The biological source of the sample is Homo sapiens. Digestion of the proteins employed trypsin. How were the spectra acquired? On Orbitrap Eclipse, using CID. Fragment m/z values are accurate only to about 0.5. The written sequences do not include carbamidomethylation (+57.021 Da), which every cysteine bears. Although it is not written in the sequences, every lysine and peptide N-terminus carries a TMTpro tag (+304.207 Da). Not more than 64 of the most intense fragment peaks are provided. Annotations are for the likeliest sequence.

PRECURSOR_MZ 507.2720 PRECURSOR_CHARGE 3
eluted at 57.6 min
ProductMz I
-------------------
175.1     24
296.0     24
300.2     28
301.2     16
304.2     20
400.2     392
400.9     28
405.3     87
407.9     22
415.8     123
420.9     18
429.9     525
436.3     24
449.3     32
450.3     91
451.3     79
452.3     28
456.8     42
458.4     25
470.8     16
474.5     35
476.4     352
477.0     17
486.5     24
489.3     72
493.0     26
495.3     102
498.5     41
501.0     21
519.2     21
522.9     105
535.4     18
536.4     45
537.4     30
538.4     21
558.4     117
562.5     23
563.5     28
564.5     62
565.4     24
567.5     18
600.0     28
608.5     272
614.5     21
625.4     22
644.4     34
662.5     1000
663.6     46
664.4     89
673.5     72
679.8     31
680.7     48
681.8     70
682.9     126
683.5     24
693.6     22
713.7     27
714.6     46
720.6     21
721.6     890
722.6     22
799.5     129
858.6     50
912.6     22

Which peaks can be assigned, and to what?
y5 at 662.5 | b4 at 721.6 | b5^2 at 429.9 | y6^2 at 400.2 | y4 at 476.4 | b3 at 608.5 | y6 at 799.5 | b7^2 at 558.4 | b6^2 at 522.9 | b9-H2O^2 at 664.4 | y3 at 405.3 | b9^2 at 673.5 | b5 at 858.6 | y5 iso1 at 663.6 | y5-H2O at 644.4 | y4-H2O at 458.4 | b1 at 436.3 | y7 at 912.6 | b4 iso1 at 722.6

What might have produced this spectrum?
MTALHWATER (confidence 99%)

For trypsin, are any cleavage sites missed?
None.

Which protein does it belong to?
GA-binding protein subunit beta-2 (GABPB2, Q8TAK5), residues 105 to 114.

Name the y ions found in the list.
y3, y4, y5, y6 and y7.